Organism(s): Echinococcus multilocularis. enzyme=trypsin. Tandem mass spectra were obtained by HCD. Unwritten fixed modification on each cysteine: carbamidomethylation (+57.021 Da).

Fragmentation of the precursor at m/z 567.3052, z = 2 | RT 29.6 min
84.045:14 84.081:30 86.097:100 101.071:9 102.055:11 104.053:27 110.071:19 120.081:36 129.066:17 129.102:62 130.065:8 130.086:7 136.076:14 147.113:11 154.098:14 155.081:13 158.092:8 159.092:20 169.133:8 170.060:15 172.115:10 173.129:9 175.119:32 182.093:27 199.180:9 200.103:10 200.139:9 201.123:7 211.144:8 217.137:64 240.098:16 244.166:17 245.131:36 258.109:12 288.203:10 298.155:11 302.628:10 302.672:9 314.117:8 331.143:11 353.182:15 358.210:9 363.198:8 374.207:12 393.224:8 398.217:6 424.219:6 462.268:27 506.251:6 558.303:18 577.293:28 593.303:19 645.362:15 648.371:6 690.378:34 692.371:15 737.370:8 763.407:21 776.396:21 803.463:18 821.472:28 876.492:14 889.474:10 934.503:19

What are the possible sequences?
QAMLLDVTSR
Probability correct: 0.99
Also possible: nothing close

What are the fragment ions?
- 84.05: Q-NH3 immonium
- 86.10: L/I immonium
- 101.07: a1
- 104.05: M immonium
- 158.09: y1-NH3
- 175.12: y1
- 182.09: b2-H2O
- 200.10: b2
- 314.12: b3-NH3
- 331.14: b3
- 363.20: y3
- 462.27: y4
- 558.30: p-H2O^2+
- 577.29: y5
- 690.38: y6
- 803.46: y7
- 934.50: y8

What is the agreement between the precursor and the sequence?
The mass error is +4.2 ppm, as the calculated m/z is 567.3028.